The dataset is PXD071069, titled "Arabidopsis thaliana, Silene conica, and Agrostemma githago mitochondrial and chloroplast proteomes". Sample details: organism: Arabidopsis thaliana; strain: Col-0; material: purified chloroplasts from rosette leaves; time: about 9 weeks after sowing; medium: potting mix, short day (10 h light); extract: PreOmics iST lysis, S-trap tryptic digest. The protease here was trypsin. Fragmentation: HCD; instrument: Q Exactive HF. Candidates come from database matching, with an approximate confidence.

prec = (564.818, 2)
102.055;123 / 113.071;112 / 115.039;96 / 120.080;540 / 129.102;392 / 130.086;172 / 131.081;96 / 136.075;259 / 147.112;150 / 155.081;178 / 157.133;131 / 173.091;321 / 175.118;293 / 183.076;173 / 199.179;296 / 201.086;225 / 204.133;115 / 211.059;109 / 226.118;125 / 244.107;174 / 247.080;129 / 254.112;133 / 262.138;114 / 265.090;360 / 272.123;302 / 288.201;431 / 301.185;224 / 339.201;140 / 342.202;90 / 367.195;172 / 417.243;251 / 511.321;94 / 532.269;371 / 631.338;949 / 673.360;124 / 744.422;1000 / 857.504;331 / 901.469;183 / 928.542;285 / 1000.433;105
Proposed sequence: EAALLVDELR (99%)
Mods: none; Elemental formula: C49H85N13O17; Calculated mass: 1127.6186 Da; Cleavages seen: 8 of 9; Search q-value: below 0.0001; Measured neutral mass: 1127.621 Da; Stretches of unproven order: E1-A2
Fragment annotation: 102.055 (a_1), 173.091 (a_2), 175.118 (y_1), 183.076 (b_2-18), 201.086 (b_2), 254.112 (b_3-18), 272.123 (b_3), 288.201 (y_2), 367.195 (b_4-18), 417.243 (y_3), 532.269 (y_4), 631.338 (y_5), 744.422 (y_6), 857.504 (y_7), 928.542 (y_8)